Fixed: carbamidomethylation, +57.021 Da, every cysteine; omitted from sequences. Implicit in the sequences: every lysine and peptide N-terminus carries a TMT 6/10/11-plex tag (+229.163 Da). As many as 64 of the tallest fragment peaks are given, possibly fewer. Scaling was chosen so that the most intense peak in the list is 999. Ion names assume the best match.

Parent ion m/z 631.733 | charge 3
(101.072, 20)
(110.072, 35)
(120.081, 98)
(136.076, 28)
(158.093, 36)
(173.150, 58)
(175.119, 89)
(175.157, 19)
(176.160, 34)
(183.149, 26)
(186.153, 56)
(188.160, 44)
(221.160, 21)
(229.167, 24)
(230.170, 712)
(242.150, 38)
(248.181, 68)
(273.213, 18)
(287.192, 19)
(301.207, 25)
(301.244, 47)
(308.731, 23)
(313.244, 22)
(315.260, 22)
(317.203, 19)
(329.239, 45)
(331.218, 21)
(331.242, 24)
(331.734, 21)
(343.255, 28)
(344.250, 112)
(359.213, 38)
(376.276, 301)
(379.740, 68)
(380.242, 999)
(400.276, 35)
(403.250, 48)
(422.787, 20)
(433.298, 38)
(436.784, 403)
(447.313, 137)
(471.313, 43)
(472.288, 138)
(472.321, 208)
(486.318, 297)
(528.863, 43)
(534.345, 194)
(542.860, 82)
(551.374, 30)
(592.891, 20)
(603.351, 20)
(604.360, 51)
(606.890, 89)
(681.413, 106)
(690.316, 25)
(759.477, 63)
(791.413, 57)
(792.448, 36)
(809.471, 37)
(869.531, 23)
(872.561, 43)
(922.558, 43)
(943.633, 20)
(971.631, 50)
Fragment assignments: 101.072 (Q immonium); 120.081 (F immonium); 230.170 (cleaved tag); 242.150 (IQ internal); 287.192 (b1); 376.276 (y1); 380.242 (b3++); 436.784 (b4++); 447.313 (y2); 486.318 (b5++); 534.345 (y3); 542.860 (b6++); 606.890 (b7++); 681.413 (y4); 759.477 (b3); 792.448 (y5-NH3); 809.471 (y5); 872.561 (b4); 922.558 (y6); 943.633 (a5); 971.631 (b5)
Peptide candidates:
1. GKDLVIQFSAK: near certain, 99%
Mods: only the fixed ones
Calculated monoisotopic mass: 1892.1704 Da
Backbone bonds with an ion: 9 of 10
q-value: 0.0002
Residues whose order the peaks leave open: K2-D3

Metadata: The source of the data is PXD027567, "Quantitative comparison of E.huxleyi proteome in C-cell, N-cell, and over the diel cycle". Sample organism: Emiliania huxleyi. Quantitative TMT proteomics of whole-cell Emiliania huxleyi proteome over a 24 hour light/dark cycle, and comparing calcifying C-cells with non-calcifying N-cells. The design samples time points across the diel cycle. The peptides come from proteins digested with trypsin. Mass spectrometer Q Exactive HF, fragmentation HCD.